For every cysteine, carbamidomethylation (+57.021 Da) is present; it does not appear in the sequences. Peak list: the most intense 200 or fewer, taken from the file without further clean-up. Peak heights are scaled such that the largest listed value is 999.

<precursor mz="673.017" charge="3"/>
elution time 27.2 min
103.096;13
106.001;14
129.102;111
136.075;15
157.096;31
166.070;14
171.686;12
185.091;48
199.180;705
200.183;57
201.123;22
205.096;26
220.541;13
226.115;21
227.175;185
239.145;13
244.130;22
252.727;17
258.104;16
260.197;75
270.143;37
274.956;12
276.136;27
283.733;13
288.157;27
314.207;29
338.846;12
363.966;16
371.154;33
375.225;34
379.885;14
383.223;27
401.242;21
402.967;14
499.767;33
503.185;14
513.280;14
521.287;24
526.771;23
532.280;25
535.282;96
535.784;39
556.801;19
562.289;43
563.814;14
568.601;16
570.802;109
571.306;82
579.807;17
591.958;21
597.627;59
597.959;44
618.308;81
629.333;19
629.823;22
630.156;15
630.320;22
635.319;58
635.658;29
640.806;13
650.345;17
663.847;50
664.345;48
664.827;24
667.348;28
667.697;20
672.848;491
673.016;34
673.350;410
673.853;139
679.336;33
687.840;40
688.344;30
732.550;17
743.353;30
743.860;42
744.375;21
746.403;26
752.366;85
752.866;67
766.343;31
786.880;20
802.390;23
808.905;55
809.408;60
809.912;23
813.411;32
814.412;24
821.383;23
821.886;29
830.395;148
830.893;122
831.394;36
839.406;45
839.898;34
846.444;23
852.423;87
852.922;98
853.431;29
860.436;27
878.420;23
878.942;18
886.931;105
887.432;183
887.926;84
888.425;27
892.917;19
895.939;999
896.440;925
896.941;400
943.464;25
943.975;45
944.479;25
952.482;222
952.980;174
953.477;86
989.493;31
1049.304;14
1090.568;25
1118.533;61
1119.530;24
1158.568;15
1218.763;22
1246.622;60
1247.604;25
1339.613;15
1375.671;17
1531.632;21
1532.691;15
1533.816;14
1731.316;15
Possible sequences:
1. IISSIEQKEENKGGEDKL - very high
Mods: none
Elemental formula: C85H145N23O33
Cleavages seen: 14 of 17
Taxon: Homo sapiens
Measured neutral mass: 2016.029 Da
Residues whose order the peaks leave open: G13-E15, K17-L18
Peak assignments: a2 = 199.18 | a2 M+1 = 200.18 | int(IS) = 201.12 | b2 = 227.18 | int(DK) = 244.13 | y2 = 260.20 | int(ISS-H2O) = 270.14 | int(ISS) = 288.16 | b3 = 314.21 | y3 = 375.23 | b4-H2O = 383.22 | b4 = 401.24 | y16³⁺ = 597.63 | y16³⁺ M+1 = 597.96 | y6 = 618.31 | y17³⁺ = 635.32 | y17³⁺ M+1 = 635.66 | precursor-NH3³⁺ = 667.35 | precursor³⁺ = 673.02 | y12-NH3²⁺ = 679.34 | y12²⁺ = 687.84 | y12²⁺ M+1 = 688.34 | y13-H2O²⁺ = 743.35 | y13-NH3²⁺ = 743.86 | y7 = 746.40 | y13²⁺ = 752.37 | y13²⁺ M+1 = 752.87 | y14²⁺ = 808.91 | y14²⁺ M+1 = 809.41 | y14²⁺ M+2 = 809.91 | b15-NH3²⁺ = 813.41 | y15²⁺ = 852.42 | y15²⁺ M+1 = 852.92 | y15²⁺ M+2 = 853.43 | y8 = 860.44 | y16-H2O²⁺ = 886.93 | y16-NH3²⁺ = 887.43 | y16-NH3²⁺ M+1 = 887.93 | y16-NH3²⁺ M+2 = 888.43 | y16²⁺ = 895.94 | y16²⁺ M+1 = 896.44 | y16²⁺ M+2 = 896.94 | y17-NH3²⁺ = 943.98 | y17-NH3²⁺ M+1 = 944.48 | y17²⁺ = 952.48 | y17²⁺ M+1 = 952.98 | y17²⁺ M+2 = 953.48 | y9 = 989.49 | y10 = 1118.53 | y10 M+1 = 1119.53 | y11 = 1246.62

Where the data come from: Organism of origin: Homo sapiens. The fragmentation method was HCD.